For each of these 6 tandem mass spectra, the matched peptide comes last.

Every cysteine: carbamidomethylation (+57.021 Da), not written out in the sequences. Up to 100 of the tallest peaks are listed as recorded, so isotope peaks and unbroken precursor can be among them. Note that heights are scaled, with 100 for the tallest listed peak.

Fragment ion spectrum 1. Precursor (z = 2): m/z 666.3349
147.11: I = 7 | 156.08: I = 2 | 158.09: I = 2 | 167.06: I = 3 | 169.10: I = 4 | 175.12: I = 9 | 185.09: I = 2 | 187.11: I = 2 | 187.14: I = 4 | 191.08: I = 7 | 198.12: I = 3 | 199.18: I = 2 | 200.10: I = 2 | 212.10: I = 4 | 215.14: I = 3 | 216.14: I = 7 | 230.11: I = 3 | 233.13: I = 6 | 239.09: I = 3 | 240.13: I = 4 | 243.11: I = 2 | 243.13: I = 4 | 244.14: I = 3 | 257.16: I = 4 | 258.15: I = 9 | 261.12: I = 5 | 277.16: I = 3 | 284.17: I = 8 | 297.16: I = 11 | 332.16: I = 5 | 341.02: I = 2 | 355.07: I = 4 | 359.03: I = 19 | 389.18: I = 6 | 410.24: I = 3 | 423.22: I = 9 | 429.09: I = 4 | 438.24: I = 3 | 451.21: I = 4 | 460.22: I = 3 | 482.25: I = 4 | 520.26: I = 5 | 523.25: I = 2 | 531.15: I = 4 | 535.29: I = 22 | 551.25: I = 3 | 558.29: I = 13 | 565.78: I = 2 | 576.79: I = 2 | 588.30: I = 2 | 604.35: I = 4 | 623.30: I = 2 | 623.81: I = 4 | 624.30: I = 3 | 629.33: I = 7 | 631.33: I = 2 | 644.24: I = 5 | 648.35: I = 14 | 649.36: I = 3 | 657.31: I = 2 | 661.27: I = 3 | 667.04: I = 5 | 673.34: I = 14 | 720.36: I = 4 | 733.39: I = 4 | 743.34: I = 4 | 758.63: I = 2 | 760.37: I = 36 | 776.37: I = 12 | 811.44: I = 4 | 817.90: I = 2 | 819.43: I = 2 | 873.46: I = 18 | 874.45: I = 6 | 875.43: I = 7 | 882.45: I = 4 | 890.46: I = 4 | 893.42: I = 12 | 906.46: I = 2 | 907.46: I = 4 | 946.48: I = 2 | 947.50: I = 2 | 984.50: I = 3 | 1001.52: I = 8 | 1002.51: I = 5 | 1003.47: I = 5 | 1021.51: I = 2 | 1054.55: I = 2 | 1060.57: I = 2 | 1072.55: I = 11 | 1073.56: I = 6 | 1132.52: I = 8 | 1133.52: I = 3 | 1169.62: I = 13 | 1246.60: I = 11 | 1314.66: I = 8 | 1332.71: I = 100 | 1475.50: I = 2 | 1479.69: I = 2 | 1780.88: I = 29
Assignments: {"147.11": "y1", "558.29": "y6", "629.33": "y7", "776.37": "y8", "875.43": "y9", "946.48": "y10", "215.14": "b2", "811.44": "y9-CH4SO", "187.14": "a2"}
Top hit: LTGNAVM[Oxidation]APGDAAK
Confidence: strong, 90%

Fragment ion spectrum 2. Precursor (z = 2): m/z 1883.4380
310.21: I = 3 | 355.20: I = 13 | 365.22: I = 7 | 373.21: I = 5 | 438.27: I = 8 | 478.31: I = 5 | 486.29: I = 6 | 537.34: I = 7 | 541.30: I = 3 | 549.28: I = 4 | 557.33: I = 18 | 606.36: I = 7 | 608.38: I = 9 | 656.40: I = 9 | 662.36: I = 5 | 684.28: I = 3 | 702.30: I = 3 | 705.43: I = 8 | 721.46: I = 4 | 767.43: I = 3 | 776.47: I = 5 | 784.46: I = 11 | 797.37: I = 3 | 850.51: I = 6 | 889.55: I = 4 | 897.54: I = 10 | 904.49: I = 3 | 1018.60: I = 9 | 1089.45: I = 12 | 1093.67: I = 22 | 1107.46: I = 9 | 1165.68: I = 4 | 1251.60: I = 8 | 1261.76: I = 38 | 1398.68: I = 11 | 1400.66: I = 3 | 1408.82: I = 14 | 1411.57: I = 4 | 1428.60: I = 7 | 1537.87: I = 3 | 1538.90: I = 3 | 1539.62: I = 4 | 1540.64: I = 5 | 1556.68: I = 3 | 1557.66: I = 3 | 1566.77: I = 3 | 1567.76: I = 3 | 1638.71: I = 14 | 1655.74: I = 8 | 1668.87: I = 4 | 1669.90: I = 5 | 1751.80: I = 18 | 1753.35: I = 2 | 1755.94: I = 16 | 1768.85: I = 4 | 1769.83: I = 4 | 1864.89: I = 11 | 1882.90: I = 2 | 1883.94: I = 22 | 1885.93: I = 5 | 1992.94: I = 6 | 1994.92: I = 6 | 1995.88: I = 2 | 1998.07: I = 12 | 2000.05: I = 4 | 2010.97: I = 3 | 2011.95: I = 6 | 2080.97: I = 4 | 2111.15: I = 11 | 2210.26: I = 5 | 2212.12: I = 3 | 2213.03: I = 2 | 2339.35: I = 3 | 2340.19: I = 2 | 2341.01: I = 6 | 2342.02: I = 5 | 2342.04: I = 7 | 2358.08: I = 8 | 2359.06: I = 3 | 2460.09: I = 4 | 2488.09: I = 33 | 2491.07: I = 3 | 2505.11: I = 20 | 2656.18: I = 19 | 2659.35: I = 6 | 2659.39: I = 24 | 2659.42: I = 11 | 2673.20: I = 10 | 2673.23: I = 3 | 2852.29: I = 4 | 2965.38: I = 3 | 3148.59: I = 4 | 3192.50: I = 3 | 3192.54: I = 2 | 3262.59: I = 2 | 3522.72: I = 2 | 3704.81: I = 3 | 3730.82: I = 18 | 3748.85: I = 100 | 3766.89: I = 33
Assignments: {"373.21": "y3", "486.29": "y4", "557.33": "y5", "656.40": "y6", "784.46": "y7", "897.54": "y8", "1093.67": "y10", "1261.76": "y12", "1408.82": "y13", "1537.87": "y14", "1755.94": "y16", "1998.07": "y18", "2111.15": "y19", "2659.42": "y24", "3148.59": "y28", "1107.46": "b10", "1428.60": "b13", "1556.68": "b14", "1655.74": "b15", "2358.08": "b21", "2673.23": "b24", "3522.72": "b32", "355.20": "y3-H2O", "767.43": "y7-NH3", "702.30": "b7-NH3", "1089.45": "b10-H2O", "1411.57": "b13-NH3", "1638.71": "b15-NH3", "1751.80": "b16-NH3", "1864.89": "b17-NH3", "1992.94": "b18-H2O", "2080.97": "b19-NH3", "2488.09": "b22-NH3", "2656.18": "b24-NH3", "3192.54": "b29-NH3", "3262.59": "b30-H2O", "1753.35": "b32-NH3^2", "310.21": "int. PVI", "365.22": "int. PAPV", "438.27": "int. PVIQ", "478.31": "int. PAPVI", "537.34": "int. PVIQV", "549.28": "int. PSHQV", "606.36": "int. PAPVIQ", "608.38": "int. PVIQVA", "662.36": "int. PSHQVI"}
Top hit: QTTTGETLCDPSHQVILESMEFPAPVIQVAIEPK
Confidence: very strong, 99%

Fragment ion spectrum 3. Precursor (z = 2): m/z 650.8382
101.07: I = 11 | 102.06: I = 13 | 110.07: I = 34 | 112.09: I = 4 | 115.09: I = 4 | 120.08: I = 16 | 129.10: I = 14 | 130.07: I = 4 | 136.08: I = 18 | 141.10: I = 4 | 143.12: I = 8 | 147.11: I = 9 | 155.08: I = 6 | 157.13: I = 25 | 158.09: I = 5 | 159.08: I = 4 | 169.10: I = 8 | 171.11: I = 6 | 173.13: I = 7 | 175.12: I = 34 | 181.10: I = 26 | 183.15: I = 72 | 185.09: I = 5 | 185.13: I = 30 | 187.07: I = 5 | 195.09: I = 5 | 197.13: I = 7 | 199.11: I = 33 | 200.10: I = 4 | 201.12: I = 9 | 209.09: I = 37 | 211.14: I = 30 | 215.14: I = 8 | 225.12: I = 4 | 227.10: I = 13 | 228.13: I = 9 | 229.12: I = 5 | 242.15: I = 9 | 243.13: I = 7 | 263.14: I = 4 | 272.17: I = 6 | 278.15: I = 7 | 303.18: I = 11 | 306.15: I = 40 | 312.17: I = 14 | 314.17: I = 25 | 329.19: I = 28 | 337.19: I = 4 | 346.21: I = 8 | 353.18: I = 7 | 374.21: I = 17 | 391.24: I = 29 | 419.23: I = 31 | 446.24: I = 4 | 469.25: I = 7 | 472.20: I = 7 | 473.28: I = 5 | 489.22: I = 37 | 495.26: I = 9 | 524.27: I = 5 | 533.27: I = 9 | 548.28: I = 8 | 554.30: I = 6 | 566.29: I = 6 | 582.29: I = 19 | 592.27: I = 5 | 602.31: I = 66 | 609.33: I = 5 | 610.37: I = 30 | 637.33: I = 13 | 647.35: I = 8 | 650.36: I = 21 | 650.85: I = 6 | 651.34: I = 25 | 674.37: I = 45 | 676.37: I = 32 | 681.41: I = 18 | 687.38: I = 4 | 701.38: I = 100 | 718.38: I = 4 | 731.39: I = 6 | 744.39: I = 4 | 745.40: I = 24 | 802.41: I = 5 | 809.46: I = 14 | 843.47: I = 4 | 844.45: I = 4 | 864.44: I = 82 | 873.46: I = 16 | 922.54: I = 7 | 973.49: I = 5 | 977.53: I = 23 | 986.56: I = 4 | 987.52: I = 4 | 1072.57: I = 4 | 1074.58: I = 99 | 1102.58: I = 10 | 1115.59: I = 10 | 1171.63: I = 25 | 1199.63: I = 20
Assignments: {"175.12": "y1", "329.19": "y3", "489.22": "y4", "602.31": "y5", "701.38": "y6", "864.44": "y7", "977.53": "y8", "1074.58": "y9", "1171.63": "y10", "227.10": "b2", "158.09": "y1-NH3", "312.17": "y3-NH3", "472.20": "y4-NH3", "209.09": "b2-H2O", "306.15": "b3-H2O", "419.23": "b4-H2O", "582.29": "b5-H2O", "102.06": "a1", "199.11": "a2", "155.08": "int. PG", "183.15": "int. PL-CO", "211.14": "int. PL", "263.14": "int. YV", "374.21": "int. PLY", "473.28": "int. PLYV", "112.09": "R-NH3 immonium", "136.08": "Y immonium"}
Top hit: EPPLYVICPGR
Confidence: very strong, 99%

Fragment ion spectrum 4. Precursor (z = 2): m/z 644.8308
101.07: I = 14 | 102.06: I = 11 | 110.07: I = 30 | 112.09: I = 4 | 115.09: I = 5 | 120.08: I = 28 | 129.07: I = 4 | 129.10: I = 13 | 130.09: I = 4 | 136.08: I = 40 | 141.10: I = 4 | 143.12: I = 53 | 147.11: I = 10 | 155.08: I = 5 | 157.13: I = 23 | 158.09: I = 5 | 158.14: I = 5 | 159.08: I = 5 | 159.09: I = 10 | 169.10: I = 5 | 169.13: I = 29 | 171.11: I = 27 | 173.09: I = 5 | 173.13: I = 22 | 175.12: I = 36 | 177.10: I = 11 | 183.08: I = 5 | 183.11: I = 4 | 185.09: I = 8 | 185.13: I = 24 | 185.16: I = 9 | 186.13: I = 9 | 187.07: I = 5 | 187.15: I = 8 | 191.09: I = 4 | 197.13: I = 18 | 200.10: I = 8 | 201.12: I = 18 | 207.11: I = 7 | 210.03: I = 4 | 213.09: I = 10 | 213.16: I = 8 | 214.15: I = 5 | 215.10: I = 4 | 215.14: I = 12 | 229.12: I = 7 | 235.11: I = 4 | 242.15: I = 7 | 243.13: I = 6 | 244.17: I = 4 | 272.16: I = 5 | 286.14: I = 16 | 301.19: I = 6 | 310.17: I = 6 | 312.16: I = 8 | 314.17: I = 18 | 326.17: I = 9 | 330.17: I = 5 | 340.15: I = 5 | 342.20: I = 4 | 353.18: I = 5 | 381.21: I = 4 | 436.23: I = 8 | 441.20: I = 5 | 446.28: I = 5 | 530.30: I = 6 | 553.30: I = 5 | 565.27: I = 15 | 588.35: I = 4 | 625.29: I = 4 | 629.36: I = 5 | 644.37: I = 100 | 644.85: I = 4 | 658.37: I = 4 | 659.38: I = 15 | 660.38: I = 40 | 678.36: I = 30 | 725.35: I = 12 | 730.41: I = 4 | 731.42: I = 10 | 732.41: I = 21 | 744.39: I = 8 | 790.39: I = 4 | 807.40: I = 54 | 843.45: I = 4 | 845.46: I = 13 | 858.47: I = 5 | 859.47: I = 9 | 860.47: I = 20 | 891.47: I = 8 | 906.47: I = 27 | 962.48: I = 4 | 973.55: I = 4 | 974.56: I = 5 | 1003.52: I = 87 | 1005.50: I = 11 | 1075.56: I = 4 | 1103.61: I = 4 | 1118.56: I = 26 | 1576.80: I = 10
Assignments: {"175.12": "y1", "436.23": "y3", "565.27": "y4", "678.36": "y5", "807.40": "y6", "906.47": "y7", "1003.52": "y8", "1118.56": "y9", "171.11": "b2", "286.14": "b3", "158.09": "y1-NH3", "143.12": "a2", "312.16": "int. VDP", "326.17": "int. PVE", "342.20": "int. VEL", "441.20": "int. DPVE", "102.06": "E immonium", "112.09": "R-NH3 immonium", "120.08": "F immonium"}
Top hit: AVDPVELENFR
Confidence: very strong, 99%

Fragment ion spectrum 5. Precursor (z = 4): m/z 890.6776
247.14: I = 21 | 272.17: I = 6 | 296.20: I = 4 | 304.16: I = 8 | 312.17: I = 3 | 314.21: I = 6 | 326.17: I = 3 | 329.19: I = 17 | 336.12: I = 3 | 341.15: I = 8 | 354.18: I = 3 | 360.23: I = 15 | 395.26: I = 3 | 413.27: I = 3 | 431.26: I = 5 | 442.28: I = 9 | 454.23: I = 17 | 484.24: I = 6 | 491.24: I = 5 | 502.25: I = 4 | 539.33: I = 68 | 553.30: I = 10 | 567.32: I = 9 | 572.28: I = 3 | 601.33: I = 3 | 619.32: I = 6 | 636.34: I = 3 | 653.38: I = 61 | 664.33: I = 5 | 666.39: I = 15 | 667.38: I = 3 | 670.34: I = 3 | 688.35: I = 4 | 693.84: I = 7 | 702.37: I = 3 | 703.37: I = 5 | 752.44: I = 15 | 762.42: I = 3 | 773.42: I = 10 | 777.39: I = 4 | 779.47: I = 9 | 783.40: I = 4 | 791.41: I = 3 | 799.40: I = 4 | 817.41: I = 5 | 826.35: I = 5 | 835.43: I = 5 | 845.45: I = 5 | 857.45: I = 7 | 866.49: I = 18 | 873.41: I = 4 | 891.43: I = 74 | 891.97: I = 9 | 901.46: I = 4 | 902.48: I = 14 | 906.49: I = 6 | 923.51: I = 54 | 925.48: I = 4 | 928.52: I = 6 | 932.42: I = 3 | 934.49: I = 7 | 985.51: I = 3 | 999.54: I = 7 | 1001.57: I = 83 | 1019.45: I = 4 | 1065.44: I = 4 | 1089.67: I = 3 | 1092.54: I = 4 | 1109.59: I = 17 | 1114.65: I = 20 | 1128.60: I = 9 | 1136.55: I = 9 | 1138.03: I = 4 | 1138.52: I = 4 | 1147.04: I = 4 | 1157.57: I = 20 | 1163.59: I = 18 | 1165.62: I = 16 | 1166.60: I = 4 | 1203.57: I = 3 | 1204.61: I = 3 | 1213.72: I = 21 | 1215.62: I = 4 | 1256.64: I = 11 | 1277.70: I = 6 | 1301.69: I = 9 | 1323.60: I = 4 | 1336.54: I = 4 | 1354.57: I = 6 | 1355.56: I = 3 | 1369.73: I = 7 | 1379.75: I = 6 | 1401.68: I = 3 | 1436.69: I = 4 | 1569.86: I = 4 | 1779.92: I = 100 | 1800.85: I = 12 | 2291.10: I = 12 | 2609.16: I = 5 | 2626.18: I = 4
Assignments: {"329.19": "y3", "442.28": "y4", "539.33": "y5", "653.38": "y6", "752.44": "y7", "866.49": "y8", "923.51": "y9", "1109.59": "y10", "1800.85": "y16", "2291.10": "y20", "1203.57": "y21^2", "247.14": "b2", "360.23": "b3", "431.26": "b4", "835.43": "b8", "934.49": "b9", "312.17": "y3-NH3", "906.49": "y9-NH3", "601.33": "b6-H2O", "817.41": "b8-H2O", "336.12": "int. YGD", "341.15": "int. DPQ", "354.18": "int. PQQ", "491.24": "int. PQQH"}
Top hit: FVLASTSEVYGDPQQHPQSESYWGNVNPIGPR
Confidence: very strong, 99%

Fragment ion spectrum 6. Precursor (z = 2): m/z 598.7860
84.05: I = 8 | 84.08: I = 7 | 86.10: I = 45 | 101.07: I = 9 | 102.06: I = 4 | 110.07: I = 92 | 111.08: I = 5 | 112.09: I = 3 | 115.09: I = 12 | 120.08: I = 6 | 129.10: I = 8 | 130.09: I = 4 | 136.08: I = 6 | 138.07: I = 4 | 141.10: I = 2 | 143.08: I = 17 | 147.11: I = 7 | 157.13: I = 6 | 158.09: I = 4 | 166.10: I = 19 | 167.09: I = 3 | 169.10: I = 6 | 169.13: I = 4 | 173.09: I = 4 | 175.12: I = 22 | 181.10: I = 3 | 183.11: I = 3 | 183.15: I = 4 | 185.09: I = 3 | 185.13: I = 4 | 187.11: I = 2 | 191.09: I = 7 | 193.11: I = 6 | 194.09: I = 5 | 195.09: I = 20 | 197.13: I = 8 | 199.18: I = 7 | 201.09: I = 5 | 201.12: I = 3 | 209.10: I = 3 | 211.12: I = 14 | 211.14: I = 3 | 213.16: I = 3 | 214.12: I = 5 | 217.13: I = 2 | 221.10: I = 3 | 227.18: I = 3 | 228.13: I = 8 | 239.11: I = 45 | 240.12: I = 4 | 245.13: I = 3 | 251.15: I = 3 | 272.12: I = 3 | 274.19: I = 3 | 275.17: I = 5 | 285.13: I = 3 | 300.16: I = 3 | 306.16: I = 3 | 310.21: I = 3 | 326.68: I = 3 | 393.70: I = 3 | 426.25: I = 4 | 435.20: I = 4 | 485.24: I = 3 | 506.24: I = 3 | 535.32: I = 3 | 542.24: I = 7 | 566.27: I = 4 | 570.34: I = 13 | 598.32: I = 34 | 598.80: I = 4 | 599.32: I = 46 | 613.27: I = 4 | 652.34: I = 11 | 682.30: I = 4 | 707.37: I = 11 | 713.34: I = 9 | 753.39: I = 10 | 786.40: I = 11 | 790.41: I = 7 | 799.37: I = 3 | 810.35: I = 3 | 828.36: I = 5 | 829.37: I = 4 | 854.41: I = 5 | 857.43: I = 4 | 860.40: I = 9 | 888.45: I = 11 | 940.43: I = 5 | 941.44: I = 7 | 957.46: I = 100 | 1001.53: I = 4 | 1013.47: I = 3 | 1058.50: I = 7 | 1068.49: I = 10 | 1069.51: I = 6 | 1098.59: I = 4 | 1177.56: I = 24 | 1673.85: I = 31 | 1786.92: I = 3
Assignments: {"175.12": "y1", "566.27": "y4", "713.34": "y5", "860.40": "y6", "957.46": "y7", "1058.50": "y8", "239.11": "b2", "158.09": "y1-NH3", "435.20": "y3-NH3", "940.43": "y7-NH3", "221.10": "b2-H2O", "211.12": "a2", "506.24": "int. PFFN", "110.07": "H immonium", "112.09": "R-NH3 immonium", "120.08": "F immonium", "136.08": "Y immonium", "111.08": "H immonium 13C", "240.12": "b2 13C", "941.44": "y7-NH3 13C"}
Top hit: HTPFFNNYR with an M+1 precursor
Confidence: strong, 90%

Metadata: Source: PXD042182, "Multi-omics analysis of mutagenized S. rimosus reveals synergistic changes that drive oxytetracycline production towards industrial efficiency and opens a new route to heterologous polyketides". In terms of species, the sample is from Streptomyces rimosus subsp. rimosus. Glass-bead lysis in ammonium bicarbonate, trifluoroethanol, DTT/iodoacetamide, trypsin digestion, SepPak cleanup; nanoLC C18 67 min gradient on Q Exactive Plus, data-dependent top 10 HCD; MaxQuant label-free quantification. Digest: trypsin. Fragment m/z values are singly charged equivalents where a charge could be assigned, and as recorded otherwise.